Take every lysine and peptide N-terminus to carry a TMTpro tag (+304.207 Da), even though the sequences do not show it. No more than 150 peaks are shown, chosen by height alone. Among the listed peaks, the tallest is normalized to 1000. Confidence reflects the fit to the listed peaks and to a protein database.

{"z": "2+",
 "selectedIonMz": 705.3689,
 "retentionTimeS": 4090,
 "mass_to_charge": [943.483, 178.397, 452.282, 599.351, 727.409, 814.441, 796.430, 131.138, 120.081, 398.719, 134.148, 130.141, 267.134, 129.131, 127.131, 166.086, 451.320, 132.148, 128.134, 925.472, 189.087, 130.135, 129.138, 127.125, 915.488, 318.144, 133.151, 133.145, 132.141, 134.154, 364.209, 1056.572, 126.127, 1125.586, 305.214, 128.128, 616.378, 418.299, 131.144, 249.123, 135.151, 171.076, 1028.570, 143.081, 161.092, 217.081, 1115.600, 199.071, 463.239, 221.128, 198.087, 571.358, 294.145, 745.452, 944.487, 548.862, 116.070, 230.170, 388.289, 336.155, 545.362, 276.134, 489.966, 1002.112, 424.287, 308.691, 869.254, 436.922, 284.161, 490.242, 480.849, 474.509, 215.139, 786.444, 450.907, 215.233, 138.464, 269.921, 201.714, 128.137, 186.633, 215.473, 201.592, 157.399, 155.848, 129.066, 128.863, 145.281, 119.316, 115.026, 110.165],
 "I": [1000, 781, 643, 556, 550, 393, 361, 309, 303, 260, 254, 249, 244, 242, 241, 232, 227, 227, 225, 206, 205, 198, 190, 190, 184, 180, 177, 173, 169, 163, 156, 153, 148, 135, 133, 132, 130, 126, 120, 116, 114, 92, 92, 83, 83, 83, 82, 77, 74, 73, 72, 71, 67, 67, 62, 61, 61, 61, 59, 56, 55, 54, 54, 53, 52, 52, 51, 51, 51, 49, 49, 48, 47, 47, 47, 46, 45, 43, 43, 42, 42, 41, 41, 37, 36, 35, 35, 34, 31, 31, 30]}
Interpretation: FFQSELSTF
Certainty: 99%
Calculated mass: 1408.7199 Da
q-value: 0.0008
Specificity: one end was not made by the enzyme
Order taken from the database: none
Assignments: 120.08 immonium F | 126.13 tag reporter | 127.13 tag reporter | 127.13 tag reporter | 128.13 tag reporter | 128.13 tag reporter | 128.14 tag reporter | 129.13 tag reporter | 129.14 tag reporter | 130.14 tag reporter | 130.14 tag reporter | 131.14 tag reporter | 131.14 tag reporter | 132.14 tag reporter | 132.15 tag reporter | 133.15 tag reporter | 133.15 tag reporter | 134.15 tag reporter | 134.15 tag reporter | 135.15 tag reporter | 161.09 int(ST-CO) | 166.09 y1 | 171.08 int(ST-H2O) | 189.09 int(ST) | 199.07 int(SE-H2O) | 217.08 int(SE) | 249.12 y2-H2O | 267.13 y2 | 276.13 int(FQ) | 305.21 tag ion | 336.16 y3-H2O | 424.29 a1 | 452.28 b1 | 571.36 a2 | 599.35 b2 | 727.41 b3 | 786.44 a4 | 796.43 b4-H2O | 814.44 b4 | 915.49 a5 | 925.47 b5-H2O | 943.48 b5 | 944.49 b5 M+1 | 1028.57 a6 | 1056.57 b6 | 1125.59 b7-H2O

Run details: The specimen is from Saccharomyces cerevisiae. Recorded for this sample: strain: W303; material: cells; genotype: wild type; medium: YEPD (yeast extract, peptone, glucose); method: TMT isobaric labelling. The peptides result from digestion with trypsin. Which fragmentation method? HCD.